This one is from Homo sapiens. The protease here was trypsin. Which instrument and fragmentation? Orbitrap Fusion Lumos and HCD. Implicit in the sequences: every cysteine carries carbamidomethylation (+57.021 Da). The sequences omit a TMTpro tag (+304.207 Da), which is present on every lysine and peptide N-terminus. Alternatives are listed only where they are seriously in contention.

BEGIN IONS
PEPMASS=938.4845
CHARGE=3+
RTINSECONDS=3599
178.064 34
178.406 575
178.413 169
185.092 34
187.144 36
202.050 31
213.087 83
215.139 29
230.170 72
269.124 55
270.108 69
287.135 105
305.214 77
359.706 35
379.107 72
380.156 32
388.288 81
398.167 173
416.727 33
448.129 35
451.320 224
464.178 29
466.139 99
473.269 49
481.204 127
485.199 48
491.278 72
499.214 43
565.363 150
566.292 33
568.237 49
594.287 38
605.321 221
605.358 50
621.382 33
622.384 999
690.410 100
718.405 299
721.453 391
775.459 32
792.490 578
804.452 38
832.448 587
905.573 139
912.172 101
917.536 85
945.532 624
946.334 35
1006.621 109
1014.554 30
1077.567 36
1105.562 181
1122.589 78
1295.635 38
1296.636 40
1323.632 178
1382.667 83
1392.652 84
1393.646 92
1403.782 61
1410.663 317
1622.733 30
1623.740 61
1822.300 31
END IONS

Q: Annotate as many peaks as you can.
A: y_1 = 451.320, y_2 = 565.363, y_3 = 622.384, y_4 = 721.453, y_5 = 792.490, y_6 = 905.573, y_7 = 1006.621, y_11 = 1403.782, b_2 = 491.278, b_3 = 605.321, b_4 = 718.405, b_5 = 832.448, b_6 = 945.532, b_7 = 1105.562, b_8 = 1323.632, b_9 = 1410.663, b_11 = 1622.733, y_3-NH3 = 605.358, y_5-NH3 = 775.459, b_2-H2O = 473.269, b_9-H2O = 1392.652, b_9-NH3 = 1393.646, a_4 = 690.410, a_5 = 804.452, a_6 = 917.536, a_7 = 1077.567, a_8 = 1295.635, a_9 = 1382.667, int(SP) = 185.092, int(TI-CO) = 187.144, int(PD) = 213.087, int(TI) = 215.139, int(GQT-H2O) = 269.124, int(PDG) = 270.108, int(GQT) = 287.135, int(CW[+31.9898]) = 379.107, int(PDGQ) = 398.167, int(CW[+31.9898]S-H2O) = 448.129, int(CW[+31.9898]S) = 466.139, int(PDGQT) = 499.214, tag ion = 305.214, a_8 M+1 = 1296.636

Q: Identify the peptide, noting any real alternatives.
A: GENINICW[+31.9898]SPDGQTIAVGNK - 90%

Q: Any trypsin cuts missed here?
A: No missed sites.

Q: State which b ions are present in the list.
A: b2, b3, b4, b5, b6, b7, b8, b9 and b11.

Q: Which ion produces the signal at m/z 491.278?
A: For m/z 491.278, the assignment is b_2: the first 2 residues (GE), charge 1+.